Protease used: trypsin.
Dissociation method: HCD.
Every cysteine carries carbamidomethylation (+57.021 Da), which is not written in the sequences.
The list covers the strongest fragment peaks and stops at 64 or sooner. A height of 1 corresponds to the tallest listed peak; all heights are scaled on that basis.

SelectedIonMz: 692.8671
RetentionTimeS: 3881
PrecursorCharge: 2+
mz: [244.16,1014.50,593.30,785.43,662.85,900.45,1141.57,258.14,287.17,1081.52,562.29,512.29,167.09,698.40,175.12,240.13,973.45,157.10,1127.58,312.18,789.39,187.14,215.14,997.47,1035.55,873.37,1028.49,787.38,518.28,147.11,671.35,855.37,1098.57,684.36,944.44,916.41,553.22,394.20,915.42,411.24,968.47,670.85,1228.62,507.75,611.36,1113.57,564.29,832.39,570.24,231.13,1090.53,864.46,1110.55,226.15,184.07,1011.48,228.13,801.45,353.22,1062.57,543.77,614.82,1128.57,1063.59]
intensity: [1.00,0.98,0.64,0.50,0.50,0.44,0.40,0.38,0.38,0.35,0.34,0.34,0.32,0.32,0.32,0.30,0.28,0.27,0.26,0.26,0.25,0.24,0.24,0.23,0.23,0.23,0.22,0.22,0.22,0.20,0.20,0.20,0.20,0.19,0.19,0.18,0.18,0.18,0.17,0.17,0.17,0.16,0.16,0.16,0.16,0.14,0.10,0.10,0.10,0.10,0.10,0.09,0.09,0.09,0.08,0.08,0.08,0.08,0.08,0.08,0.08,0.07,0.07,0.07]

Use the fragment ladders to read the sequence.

A neutral mass of 1383.720 Da follows from the precursor at m/z 692.8671 with charge 2+.

The y ladder begins at 19.018 (water plus a proton) and is read from the C-terminus:
y1 175.12: +156.10 = R
y2 312.18: +137.06 = H
y3 411.24: +99.06 = V
y4 512.29: +101.05 = T
y5 611.36: +99.07 = V
y6 698.40: +87.04 = S
y7 785.43: +87.03 = S
y8 900.45: +115.02 = D
y9 1014.50: +114.05 = N
y10 1127.58: +113.08 = L/I
y11 1228.62: +101.04 = T
MH+ minus the last y ion: 156.11 = a gap that could be R, or G + V

b ions, from the N-terminus, starting at a proton (1.007):
b 157.10: +156.09 = a gap that could be R, or G + V
b 258.14: +101.04 = T

These singly charged ions give only part of the sequence: <156.09>TLNDSSVTVHR. L = Leu or Ile.

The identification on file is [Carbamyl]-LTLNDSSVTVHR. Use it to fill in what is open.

The gap of 156.09 is [Carbamyl]-L, calculated 156.090.
Its calculated mass is 1383.711 Da, and the precursor gives 1383.720.

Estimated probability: 0.90
Assignments: 157.10 (b1), 175.12 (y1), 240.13 (b2-H2O), 258.14 (b2), 312.18 (y2), 353.22 (b3-H2O), 411.24 (y3), 507.75 (y9++), 512.29 (y4), 564.29 (y10++), 611.36 (y5), 614.82 (y11++), 698.40 (y6), 785.43 (y7), 900.45 (y8), 997.47 (y9-NH3), 1014.50 (y9), 1110.55 (y10-NH3), 1127.58 (y10), 1228.62 (y11)